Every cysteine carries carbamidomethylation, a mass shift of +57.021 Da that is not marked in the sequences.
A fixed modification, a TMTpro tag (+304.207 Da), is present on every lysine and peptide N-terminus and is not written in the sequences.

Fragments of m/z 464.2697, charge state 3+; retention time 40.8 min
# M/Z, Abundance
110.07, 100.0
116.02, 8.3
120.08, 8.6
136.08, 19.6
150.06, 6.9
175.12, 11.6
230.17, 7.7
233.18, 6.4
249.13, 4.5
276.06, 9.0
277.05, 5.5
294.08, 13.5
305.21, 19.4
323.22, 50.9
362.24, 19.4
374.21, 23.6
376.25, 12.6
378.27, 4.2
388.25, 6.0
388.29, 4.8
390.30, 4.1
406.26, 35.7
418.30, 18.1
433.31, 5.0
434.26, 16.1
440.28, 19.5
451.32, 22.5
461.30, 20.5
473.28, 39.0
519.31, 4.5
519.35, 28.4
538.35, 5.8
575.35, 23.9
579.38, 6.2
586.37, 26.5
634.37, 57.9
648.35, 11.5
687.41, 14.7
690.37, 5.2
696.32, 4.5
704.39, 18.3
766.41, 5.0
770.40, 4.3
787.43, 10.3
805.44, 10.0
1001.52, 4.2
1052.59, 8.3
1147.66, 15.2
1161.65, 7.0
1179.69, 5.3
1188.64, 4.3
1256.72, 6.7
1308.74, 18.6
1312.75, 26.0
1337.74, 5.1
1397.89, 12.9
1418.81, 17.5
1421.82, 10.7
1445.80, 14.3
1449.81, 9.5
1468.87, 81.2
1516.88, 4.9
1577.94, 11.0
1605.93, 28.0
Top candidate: GVNETLVAQR (near certain, 99%)
Modified residues: only the fixed ones
Molecular formula: C53[13C]7H104N16[15N]2O19
Mass error: -2.0 ppm
Share of listed intensity explained: 23%
Cleavages seen: 8 of 9
Source protein: RAB11-binding protein RELCH (Relch, A0A8I5ZRA1)
Matched peaks: 175.12 -> y1 | 305.21 -> intact tag | 362.24 -> b1 | 374.21 -> y3 | 433.31 -> a2 | 461.30 -> b2 | 473.28 -> y4 | 575.35 -> b3 | 586.37 -> y5 | 687.41 -> y6 | 704.39 -> b4 | 787.43 -> b5-H2O | 805.44 -> b5

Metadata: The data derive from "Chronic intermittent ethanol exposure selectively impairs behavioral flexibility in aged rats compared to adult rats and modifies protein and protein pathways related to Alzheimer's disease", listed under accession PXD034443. Origin (species): Rattus norvegicus. Recorded for this sample: material: hippocampus; time: aged (70 weeks old at start); tmt mix: ethanol gavage and water gavage rats; fraction: 21. Proteolysis was carried out with trypsin. Instrument used: Q Exactive HF.